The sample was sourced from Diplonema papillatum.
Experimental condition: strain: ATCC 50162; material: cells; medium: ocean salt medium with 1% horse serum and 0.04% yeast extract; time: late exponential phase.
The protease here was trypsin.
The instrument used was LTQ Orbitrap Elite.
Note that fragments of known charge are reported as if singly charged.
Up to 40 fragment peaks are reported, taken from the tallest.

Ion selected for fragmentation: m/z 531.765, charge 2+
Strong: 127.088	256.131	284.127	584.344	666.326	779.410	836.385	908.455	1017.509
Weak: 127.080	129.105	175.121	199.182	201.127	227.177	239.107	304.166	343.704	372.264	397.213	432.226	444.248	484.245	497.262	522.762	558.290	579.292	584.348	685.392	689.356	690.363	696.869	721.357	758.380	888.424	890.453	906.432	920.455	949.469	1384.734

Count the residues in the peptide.
8 residues long.

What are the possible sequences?
1. (cam)-PELSFQER [85%]

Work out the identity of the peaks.
779.410 = y6, 908.455 = y7, 666.326 = y5, 127.088 = a1, 284.127 = b2, 256.131 = a2, 397.213 = b3, 579.292 = y4, 522.762 = precursor-H2O^2+, 175.121 = y1, 304.166 = y2, 890.453 = y7-H2O, 201.127 = internal LS, 432.226 = y3, 484.245 = b4, 888.424 = b7

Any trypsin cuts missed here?
Zero.

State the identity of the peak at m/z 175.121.
The peak at m/z 175.121 comes from y1, that is, the last residue (R), charge 1+.